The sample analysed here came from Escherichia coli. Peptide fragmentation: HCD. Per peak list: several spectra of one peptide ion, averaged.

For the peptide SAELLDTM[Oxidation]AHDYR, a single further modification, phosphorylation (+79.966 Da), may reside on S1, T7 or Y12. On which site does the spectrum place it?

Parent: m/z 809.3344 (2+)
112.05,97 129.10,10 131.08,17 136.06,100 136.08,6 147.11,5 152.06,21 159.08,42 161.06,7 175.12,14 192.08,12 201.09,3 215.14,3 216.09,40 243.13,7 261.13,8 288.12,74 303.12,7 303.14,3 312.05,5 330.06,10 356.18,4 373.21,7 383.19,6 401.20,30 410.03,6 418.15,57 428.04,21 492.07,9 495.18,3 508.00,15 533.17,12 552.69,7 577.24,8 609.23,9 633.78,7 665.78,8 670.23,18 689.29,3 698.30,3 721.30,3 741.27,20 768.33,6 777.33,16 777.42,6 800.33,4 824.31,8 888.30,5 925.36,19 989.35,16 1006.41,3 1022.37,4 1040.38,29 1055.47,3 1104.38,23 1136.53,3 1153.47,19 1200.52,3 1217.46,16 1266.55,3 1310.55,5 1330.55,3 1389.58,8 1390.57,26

Agreement with y_2+ at 418.15, y_4+ at 670.23 and y_5+ at 741.27 is found for Y12 but not for T7. b_2+ at 159.08, b_3+ at 288.12 and y_2+ at 418.15 will fit Y12 but will not fit S1. Y12 is the modified position, so the peptide reads SAELLDTM[Oxidation]AHDY[Phospho]R.

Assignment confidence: 99%
Ions assigned: 288.12 is b_3+ | 418.15 is y_2+ | 159.08 is b_2+ | 401.20 is b_4+ | 1040.38 is y_8-CH4SO+ | 1104.38 is y_8+ | 741.27 is y_5+ | 1153.47 is y_9-CH4SO+ | 925.36 is y_7-CH4SO+ | 670.23 is y_4+ | 131.08 is a_2+ | 989.35 is y_7+ | 777.33 is precursor-CH4SO++ | 1217.46 is y_9+ | 175.12 is y_1+ | 533.17 is y_3+ | 609.23 is y_9++ | 665.78 is y_10++ | 824.31 is y_6-CH4SO+ | 577.24 is y_9-CH4SO++ | 373.21 is a_4+ | 243.13 is int(EL) | 552.69 is y_8++ | 633.78 is y_10-CH4SO++ | 136.08 is Y immonium | 383.19 is b_4-H2O+ | 888.30 is y_6+ | 800.33 is precursor-H2O++ | 1200.52 is b_11+ | 215.14 is int(EL-CO) | 721.30 is y_11-H2O++ | 1330.55 is y_10+ | 1266.55 is y_10-CH4SO+ | 1136.53 is b_11-CH4SO+ | 495.18 is y_7++ | 201.09 is int(AE)